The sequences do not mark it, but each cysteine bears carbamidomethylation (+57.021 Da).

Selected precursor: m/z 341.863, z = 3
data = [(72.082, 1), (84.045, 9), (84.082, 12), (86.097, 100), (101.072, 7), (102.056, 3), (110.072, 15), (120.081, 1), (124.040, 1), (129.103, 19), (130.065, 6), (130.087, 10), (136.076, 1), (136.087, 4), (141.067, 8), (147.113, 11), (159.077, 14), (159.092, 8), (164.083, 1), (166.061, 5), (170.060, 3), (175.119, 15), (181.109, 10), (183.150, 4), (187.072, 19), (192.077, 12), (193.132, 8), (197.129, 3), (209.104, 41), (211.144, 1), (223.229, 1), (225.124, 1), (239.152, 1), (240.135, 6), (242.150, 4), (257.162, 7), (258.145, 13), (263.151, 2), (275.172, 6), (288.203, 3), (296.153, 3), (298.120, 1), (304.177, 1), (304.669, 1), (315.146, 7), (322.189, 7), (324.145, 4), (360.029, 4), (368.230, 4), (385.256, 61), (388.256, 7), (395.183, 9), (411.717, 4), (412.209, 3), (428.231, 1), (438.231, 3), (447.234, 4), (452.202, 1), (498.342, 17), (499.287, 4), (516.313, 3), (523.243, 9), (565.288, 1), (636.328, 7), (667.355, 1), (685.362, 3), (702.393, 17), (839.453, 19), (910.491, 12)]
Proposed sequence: LAHWQIQK
Confidence: 0.99
Other contenders: -
Modifications: none | Molecular formula: C48H74N14O11 | Monoisotopic mass: 1022.5661 Da | Explained intensity: 64% | Protein's organism: Sordaria macrospora | Measured neutral mass: 1022.567 Da
Fragment annotation:
ion	m/z
immonium Q-NH3	84.045
immonium K-NH3	84.082
immonium L/I	86.097
immonium Q	101.072
immonium H	110.072
y1-H2O	129.103
y1-NH3	130.087
y1	147.113
immonium W	159.092
internal AH-CO	181.109
internal AH	209.104
internal QI	242.150
y2-H2O	257.162
y2-NH3	258.145
y2	275.172
internal HW-CO	296.153
b3-H2O	304.177
internal WQ	315.146
b3	322.189
internal HW	324.145
y3	388.256
internal AHW	395.183
y6-NH3++	411.717
internal WQI	428.231
y7-NH3++	447.234
internal HWQ	452.202
y4-NH3	499.287
y4	516.313
internal AHWQ	523.243
internal HWQI	565.288
b5	636.328
y5-NH3	685.362
y5	702.393
y6	839.453
y7	910.491

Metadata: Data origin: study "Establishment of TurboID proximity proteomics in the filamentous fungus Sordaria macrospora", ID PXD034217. The analysed material came from Sordaria macrospora. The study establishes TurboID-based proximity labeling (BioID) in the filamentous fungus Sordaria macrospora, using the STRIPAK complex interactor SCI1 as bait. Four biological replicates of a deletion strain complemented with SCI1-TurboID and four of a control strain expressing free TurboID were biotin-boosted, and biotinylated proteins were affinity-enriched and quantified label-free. enzyme=trypsin. Instrument for these spectra: Q Exactive HF. These are deconvoluted peaks, so an ion of higher charge, the precursor included, can appear at its 1+ m/z.